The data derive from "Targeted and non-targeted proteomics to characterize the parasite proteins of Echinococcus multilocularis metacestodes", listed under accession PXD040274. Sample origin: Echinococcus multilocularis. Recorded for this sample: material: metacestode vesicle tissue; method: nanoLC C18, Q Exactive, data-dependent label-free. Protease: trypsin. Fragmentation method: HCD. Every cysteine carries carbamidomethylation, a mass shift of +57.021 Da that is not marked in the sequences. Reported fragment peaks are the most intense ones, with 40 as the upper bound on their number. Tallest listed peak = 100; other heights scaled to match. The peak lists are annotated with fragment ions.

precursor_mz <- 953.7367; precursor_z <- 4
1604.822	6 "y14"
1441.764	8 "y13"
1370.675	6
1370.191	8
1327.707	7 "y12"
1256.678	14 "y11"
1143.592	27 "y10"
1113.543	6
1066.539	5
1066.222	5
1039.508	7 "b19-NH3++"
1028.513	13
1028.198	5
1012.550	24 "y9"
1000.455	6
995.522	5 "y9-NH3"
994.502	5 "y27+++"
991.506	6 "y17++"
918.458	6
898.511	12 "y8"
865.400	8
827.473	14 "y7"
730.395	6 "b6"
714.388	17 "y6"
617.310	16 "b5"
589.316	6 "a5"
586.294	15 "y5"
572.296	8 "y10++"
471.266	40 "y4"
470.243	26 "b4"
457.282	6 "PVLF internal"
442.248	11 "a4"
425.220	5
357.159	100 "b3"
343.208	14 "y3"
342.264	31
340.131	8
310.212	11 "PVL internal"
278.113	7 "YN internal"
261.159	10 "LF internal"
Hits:
* CPVLFITGSVASFNHTVYTLYNALMNALKDQPAR 99%
Calculated monoisotopic mass: 3810.9226 Da; Mass error: -1.3 ppm; Matched intensity: 79%; Cleavages seen: 18 of 33; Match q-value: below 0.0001; Protein match: Ndr (EmuJ_001065500, A0A068YLB9); Protein positions: 236-269; Species: Echinococcus multilocularis; Measured neutral mass: 3810.918 Da; Residues whose order the peaks leave open: C1-V3, G8-V17, Y18-L20, P32-R34